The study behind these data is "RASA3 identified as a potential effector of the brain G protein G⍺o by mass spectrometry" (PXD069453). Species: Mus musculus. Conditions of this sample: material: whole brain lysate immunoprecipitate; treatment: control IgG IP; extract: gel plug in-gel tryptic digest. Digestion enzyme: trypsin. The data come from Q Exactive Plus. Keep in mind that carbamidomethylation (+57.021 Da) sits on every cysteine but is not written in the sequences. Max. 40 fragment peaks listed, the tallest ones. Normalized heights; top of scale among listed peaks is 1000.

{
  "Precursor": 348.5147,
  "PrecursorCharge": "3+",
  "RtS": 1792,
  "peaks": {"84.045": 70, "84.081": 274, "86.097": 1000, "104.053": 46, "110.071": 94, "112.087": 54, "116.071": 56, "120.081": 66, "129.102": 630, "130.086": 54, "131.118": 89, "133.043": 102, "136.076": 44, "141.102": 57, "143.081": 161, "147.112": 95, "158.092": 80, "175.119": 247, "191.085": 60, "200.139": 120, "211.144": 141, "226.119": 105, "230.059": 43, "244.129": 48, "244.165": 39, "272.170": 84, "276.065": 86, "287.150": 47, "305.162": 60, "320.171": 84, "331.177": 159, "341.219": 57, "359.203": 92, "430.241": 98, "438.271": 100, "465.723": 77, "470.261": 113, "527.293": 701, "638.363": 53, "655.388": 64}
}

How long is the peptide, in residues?
The peptide is 9 residues long.

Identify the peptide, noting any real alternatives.
LCDKPASPR
Reliability: high
Other candidates: none

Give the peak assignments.
84.081	immonium K-17
86.097	immonium L/I
112.087	immonium R-17
133.043	immonium C(cam)
158.092	y_1-17
175.119	y_1
244.129	int(DK)
272.170	y_2
276.065	int(CD)
359.203	y_3
430.241	y_4
465.723	y_8^2
527.293	y_5
638.363	y_6-17
655.388	y_6

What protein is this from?
Disks large homolog 2 (Dlg2, Q91XM9), residues 354 to 362.